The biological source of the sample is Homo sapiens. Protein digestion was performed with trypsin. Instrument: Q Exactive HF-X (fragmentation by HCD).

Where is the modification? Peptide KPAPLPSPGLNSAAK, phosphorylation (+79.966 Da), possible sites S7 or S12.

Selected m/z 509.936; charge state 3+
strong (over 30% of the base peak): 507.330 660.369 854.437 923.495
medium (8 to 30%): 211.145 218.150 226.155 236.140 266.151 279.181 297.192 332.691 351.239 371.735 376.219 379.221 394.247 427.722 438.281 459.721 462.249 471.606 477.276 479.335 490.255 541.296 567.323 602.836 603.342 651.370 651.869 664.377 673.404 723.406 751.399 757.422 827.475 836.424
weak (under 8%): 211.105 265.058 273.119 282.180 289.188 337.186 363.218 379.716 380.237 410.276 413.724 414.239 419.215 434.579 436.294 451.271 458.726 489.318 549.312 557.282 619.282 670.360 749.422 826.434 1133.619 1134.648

Ion evidence (y6 at 603.342, y7 at 660.369 and y8 at 757.422) fits S7, not S12. S7 bears the modification, and the peptide is KPAPLPS(ph)PGLNSAAK.

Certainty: 0.99
Peak labels: 218.150 y2, 289.188 y3, 376.219 y4, 603.342 y6, 660.369 y7, 757.422 y8, 226.155 b2, 297.192 b3, 394.247 b4, 507.330 b5, 826.434 y9-H3PO4, 413.724 y9-H3PO4²⁺, 923.495 y10-H3PO4, 462.249 y10-H3PO4²⁺, 567.323 y12-H3PO4²⁺, 602.836 y13-H3PO4²⁺, 651.370 y14-H3PO4²⁺, 279.181 b3-H2O, 489.318 b5-H2O, 673.404 b7-H3PO4, 827.475 b9-H3PO4, 414.239 b9-H3PO4²⁺, 479.335 a5, 477.276 precursor-H3PO4³⁺, 211.145 int(PL), 265.058 int(PS(ph)), 266.151 int(PAP), 273.119 int(NSA), 282.180 int(APL), 651.869 y14-H3PO4²⁺+i